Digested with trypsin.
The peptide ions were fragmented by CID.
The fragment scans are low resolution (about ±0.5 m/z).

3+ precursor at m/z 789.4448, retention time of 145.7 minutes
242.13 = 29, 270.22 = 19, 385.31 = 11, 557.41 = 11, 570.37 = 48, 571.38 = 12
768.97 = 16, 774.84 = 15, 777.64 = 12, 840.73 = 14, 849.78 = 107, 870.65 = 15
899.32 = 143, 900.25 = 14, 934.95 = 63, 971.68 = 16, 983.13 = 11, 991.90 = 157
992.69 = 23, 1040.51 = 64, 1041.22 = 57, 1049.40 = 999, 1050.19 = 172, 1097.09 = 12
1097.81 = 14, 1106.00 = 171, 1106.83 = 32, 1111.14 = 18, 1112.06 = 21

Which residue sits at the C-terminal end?
Lysine (K)

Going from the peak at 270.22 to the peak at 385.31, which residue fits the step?
The gap amounts to 115.09; the matching residue is aspartate (D) at residue mass 115.03.

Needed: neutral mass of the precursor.
2365.313 Da. Working: subtract the proton mass 1.00728 from the m/z, then multiply by 3.

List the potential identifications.
- [Carbamidomethyl]-VLDNAVEELELITGQKPLVTK, very likely, 85%

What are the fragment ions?
a_2: 242.13
b_2: 270.22
b_3: 385.31
y_5: 557.41
b_5: 570.37
b_5 isotope: 571.38
y_15++: 849.78
y_8: 870.65
y_16++: 899.32
y_17++: 934.95
y_9: 971.68
y_18++: 991.90
b_9: 1040.51
y_19++: 1049.40
y_20++: 1106.00

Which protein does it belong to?
Large ribosomal subunit protein uL5 (rplE, A6QJ80), residues 49 to 69.

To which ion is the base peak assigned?
Peak at m/z 1049.40, assigned y_19++: the last 19 residues (DNAVEELELITGQKPLVTK), charge 2+.

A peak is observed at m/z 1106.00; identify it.
It is y_20++ at m/z 1106.00: the last 20 residues (LDNAVEELELITGQKPLVTK), charge 2+.

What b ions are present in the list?
b2, b3, b5 and b9.